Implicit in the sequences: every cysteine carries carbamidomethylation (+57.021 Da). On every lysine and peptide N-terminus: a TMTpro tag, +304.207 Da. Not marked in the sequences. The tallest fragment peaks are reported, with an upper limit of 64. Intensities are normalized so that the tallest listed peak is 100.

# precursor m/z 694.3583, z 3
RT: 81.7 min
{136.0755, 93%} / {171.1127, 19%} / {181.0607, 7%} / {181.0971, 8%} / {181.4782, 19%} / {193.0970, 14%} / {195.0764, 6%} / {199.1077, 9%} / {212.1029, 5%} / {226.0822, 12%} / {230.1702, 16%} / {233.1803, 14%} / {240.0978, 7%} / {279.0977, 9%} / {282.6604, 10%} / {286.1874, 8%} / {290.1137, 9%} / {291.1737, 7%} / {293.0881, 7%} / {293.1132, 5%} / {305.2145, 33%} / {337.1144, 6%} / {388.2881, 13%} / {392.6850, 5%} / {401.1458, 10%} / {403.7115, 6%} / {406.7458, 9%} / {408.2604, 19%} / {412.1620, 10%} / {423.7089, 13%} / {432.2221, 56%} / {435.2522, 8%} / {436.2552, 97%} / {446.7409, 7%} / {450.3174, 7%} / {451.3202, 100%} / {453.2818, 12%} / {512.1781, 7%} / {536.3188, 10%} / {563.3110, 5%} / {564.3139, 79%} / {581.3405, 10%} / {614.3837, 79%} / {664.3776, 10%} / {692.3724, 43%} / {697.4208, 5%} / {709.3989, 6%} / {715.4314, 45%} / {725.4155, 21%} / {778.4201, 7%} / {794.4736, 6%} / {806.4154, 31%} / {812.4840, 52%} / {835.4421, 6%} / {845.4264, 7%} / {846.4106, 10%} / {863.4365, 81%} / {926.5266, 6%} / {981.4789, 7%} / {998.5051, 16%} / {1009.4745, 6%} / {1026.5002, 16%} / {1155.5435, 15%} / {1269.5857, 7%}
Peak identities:
451.3202,y(1) +K
614.3837,y(2) +Y
715.4314,y(3) +T
812.4840,y(4) +P
406.7458,y(4)(2+)
926.5266,y(5) +N
436.2552,b(1) +M
564.3139,b(2) +Q
692.3724,b(3) +Q
806.4154,b(4) +N
863.4365,b(5) +G
1026.5002,b(6) +Y
1155.5435,b(7) +E
1269.5857,b(8) +N
697.4208,y(3)-H2O
794.4736,y(4)-H2O
845.4264,b(5)-H2O
846.4106,b(5)-NH3
1009.4745,b(6)-NH3
408.2604,a(1)
536.3188,a(2)
664.3776,a(3)
778.4201,a(4)
835.4421,a(5)
998.5051,a(6)
171.1127,PT-CO internal
181.0971,PT-H2O internal
199.1077,PT internal
212.1029,NP internal
293.1132,YE internal
136.0755,Y immonium
305.2145,tag ion
Best hit: MQQNGYENPTYK
Match probability: 99%
Calculated mass: 2080.0545 Da
Precursor mass error: -0.7 ppm
Backbone bonds with an ion: 11 of 11
Observed mass: 2080.053 Da
Order taken from the database: none

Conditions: Species listed for the study: Homo sapiens and Mus musculus. The protein sample was treated with trypsin for digestion. The spectra come from Orbitrap Eclipse, and fragmentation was by HCD.